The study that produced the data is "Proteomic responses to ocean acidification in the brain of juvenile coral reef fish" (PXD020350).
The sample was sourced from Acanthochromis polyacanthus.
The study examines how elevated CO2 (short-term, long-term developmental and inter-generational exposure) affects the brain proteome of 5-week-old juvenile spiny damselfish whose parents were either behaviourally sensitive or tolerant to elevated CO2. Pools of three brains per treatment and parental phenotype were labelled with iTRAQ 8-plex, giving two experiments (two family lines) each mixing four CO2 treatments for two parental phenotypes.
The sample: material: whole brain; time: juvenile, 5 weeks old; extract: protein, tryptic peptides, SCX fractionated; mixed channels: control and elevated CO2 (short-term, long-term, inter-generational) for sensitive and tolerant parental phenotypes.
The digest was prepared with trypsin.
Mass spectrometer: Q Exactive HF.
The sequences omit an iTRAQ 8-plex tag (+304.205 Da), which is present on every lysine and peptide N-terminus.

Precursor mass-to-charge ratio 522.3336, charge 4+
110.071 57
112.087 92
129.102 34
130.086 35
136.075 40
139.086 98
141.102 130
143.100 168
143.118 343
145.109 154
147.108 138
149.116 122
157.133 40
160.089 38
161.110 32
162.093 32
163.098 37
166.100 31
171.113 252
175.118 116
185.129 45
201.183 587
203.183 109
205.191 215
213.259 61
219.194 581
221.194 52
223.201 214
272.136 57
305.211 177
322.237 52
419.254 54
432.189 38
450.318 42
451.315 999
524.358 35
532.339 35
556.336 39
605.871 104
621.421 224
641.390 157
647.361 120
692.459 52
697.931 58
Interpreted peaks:
451.315,y1 +K
621.421,y3 +VA
692.459,y4 +A
556.336,b5^2
605.871,b6^2 +V
641.390,b7^2 +A
697.931,b8^2 +L
305.211,cleaved tag
ID: KIM(+15.99)GGVALAVAK
Probability correct: 0.99
Monoisotopic mass: 2085.3112 Da
Error: -2.8 ppm
Matched intensity: 30%
From protein: Hemoglobin, alpha embryonic 5 (A0A3Q1EWQ7)
Protein positions: 63-74
Species: Acanthochromis polyacanthus